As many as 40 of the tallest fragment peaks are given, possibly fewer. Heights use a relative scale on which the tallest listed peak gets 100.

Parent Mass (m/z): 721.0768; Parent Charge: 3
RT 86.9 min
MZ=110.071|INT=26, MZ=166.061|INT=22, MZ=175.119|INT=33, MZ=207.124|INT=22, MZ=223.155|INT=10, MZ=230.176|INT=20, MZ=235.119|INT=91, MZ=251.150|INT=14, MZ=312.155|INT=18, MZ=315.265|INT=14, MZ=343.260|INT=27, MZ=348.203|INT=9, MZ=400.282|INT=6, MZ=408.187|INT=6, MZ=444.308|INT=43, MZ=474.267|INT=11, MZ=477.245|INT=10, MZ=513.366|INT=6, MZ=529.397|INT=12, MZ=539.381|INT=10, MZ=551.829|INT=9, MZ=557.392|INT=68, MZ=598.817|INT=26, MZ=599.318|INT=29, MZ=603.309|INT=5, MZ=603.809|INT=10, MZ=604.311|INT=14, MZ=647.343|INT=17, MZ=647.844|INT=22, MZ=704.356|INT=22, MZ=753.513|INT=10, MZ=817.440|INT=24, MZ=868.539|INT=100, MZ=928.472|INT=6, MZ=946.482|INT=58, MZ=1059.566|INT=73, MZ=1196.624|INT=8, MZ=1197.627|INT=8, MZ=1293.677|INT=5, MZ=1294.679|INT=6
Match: [+229.1629]-ITLPVDPHLEITEIADR
Est. probability: 99%
Chemical formula: C94[13C]4H162N23[15N]O30 | Mass error: +4.3 ppm | Bonds covered: 10 of 16 | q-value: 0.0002 | Precursor neutral mass: 2160.209 Da | Order not shown by the fragments: I1-V5, I14-D16
Fragment matches:
110.071 → imm H
175.119 → y1
207.124 → internal-PH-CO
223.155 → internal-HL-CO
235.119 → internal-PH
251.150 → internal-HL
312.155 → internal-PVD
348.203 → internal-PHL
474.267 → y4
477.245 → internal-PHLE
551.829 → b8++
598.817 → y10++
599.318 → y10++ M+1
603.309 → y5
647.343 → y11++
647.844 → y11++ M+1
704.356 → y6
753.513 → b5
817.440 → y7
868.539 → b6
928.472 → y8-H2O
946.482 → y8
1059.566 → y9
1196.624 → y10
1197.627 → y10 M+1
1293.677 → y11
1294.679 → y11 M+1

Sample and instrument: The sample originates from Escherichia coli. Experimental condition: strain: DH5-alpha; material: cell lysate digest; medium: LB broth. Protein digestion was performed with trypsin. Fragment spectra were generated by HCD and measured on Orbitrap Fusion.